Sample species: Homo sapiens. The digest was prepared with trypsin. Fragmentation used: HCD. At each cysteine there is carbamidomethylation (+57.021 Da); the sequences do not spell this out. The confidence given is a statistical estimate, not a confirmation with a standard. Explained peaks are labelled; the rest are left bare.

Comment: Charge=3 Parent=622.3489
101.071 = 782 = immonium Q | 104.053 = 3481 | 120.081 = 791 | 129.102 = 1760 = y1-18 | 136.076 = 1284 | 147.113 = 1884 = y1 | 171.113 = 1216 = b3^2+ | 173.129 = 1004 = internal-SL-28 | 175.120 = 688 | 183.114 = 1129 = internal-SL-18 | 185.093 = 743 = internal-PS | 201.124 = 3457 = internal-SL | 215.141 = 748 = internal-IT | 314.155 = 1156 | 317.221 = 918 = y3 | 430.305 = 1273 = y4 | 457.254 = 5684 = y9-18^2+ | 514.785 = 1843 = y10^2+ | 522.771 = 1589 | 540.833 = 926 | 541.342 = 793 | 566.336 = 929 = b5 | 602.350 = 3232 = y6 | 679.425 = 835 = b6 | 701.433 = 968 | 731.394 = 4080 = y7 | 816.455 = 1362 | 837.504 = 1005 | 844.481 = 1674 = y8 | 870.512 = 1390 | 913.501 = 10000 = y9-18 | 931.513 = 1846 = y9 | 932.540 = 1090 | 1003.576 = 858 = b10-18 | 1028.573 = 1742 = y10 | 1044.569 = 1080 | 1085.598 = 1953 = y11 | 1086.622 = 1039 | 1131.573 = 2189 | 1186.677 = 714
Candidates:
* (+42.01)-LKGPQITGPSLEGDLGLK	very strong
Mass error: -3.1 ppm | Explained intensity: 70% | Backbone bonds with an ion: 12 of 17 | Precursor neutral mass: 1864.025 Da